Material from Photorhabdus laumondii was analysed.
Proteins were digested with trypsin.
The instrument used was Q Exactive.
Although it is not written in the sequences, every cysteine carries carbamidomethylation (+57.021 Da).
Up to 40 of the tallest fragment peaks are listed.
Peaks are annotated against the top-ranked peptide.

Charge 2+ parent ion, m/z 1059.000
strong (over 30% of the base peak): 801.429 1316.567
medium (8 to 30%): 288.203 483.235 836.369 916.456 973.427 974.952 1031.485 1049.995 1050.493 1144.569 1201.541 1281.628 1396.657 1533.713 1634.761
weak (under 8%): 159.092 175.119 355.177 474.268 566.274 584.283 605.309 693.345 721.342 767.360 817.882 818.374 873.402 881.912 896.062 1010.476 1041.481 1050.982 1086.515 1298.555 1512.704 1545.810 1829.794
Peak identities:
- y1 +R, 175.119
- y2 +L, 288.203
- y4 +GE, 474.268
- y5 +M, 605.309
- y7 +PV, 801.429
- y8 +D, 916.456
- y9 +D, 1031.485
- y10 +L, 1144.569
- y11 +H, 1281.628
- y12 +D, 1396.657
- y13 +H, 1533.713
- y13^2+, 767.360
- y14 +T, 1634.761
- y14^2+, 817.882
- y15^2+ +Q, 881.912
- y16^2+ +W, 974.952
- y17^2+ +A, 1010.476
- b3 +PAW, 355.177
- b4 +Q, 483.235
- b5 +T, 584.283
- b6 +H, 721.342
- b7 +D, 836.369
- b8 +H, 973.427
- b9 +L, 1086.515
- b10 +D, 1201.541
- b11 +D, 1316.567
- b16, 1829.794
- y15-NH3^2+, 873.402
- b5-H2O, 566.274
- b11-H2O, 1298.555
- a6, 693.345
- precursor-H2O^2+, 1049.995
- precursor-NH3^2+, 1050.493
- imm(W), 159.092
- y14^2+ 13C, 818.374
- precursor-NH3^2+ 13C, 1050.982
Peptide matches:
* PAWQTHDHLDDPVMGELR	0.99
PTMs: none
Molecular formula: C92H137N27O29S
Calculated mass: 2115.9796 Da
Backbone bonds with an ion: 15 of 17
Protein match: NADH-quinone oxidoreductase subunit C/D (nuoC, Q7N2I9)
Protein positions: 13-30
Stretches of unproven order: P12-V13, G15-E16